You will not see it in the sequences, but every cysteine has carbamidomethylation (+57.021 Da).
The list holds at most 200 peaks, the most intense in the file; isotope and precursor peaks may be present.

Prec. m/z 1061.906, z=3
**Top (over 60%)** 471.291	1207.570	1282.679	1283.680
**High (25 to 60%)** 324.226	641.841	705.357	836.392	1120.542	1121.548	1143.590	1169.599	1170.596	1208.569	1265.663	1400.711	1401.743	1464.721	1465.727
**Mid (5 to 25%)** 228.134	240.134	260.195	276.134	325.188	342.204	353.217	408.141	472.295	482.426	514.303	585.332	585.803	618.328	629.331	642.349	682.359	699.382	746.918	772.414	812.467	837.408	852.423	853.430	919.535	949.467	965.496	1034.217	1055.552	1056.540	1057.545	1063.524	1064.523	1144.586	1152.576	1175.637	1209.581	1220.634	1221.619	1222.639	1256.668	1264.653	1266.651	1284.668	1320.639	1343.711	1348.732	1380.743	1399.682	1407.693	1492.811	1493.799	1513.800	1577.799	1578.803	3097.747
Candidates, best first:
1. IGFPVANIENNLPLLIGSISGNIMSM(+15.99)PNLK as its M+1 isotope (90%)
Modified residues: oxidation on M26
Matched intensity: 69%
Bonds covered: 21 of 29
Observed mass: 3182.696 Da (M+1 peak)
Interpreted peaks: 260.195 is y2 | 471.291 is y4 | 618.328 is y5 | 705.357 is y6 | 836.392 is y7 | 949.467 is y8 | 1063.524 is y9 | 1120.542 is y10 | 1207.570 is y11 | 1320.639 is y12 | 1407.693 is y13 | 1464.721 is y14 | 1577.799 is y15 | 514.303 is b5 | 585.332 is b6 | 699.382 is b7 | 812.467 is b8 | 1055.552 is b10 | 1169.599 is b11 | 1282.679 is b12 | 1492.811 is b14 | 1056.540 is y10-CH4SO | 1256.668 is y12-CH4SO | 1400.711 is y14-CH4SO | 1513.800 is y15-CH4SO | 682.359 is b7-NH3 | 1152.576 is b11-NH3 | 1264.653 is b12-H2O | 1265.663 is b12-NH3 | 228.134 is int. NI | 324.226 is int. LPL | 325.188 is int. NLP | 472.295 is y4 M+1 | 1057.545 is y10-CH4SO M+1 | 1064.523 is y9 M+1 | 1121.548 is y10 M+1 | 1170.596 is b11 M+1 | 1208.569 is y11 M+1 | 1209.581 is y11 M+2 | 1283.680 is b12 M+1 | 1465.727 is y14 M+1 | 1578.803 is y15 M+1

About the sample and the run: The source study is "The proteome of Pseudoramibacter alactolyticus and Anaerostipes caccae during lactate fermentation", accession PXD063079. Organisms in this study: Anaerostipes caccae and Pseudoramibacter alactolyticus. Sample conditions: material: cells; time: mid-exponential phase. The sample was digested using trypsin. Acquisition details: instrument Q Exactive, fragmentation HCD.